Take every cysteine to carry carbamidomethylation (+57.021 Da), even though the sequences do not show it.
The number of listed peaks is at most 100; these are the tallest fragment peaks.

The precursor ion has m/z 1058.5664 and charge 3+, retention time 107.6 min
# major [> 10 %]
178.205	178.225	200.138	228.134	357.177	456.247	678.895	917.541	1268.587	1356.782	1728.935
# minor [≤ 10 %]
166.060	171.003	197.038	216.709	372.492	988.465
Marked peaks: y7 (917.541), y11 (1356.782), y11 2+ (678.895), b2 (228.134), b3 (357.177), b4 (456.247), a2 (200.138)
Candidates, best first:
1. NLEVLNFFNNQIEELPTQISSLQK(gg)LK, probability 55%

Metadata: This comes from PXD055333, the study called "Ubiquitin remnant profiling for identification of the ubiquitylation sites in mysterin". organism=Homo sapiens. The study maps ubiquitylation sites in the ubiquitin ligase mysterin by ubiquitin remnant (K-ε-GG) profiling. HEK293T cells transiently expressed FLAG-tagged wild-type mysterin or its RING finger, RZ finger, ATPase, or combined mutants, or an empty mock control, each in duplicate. The enzyme used for digestion was trypsin. Run on Orbitrap Fusion Lumos, fragmented with HCD.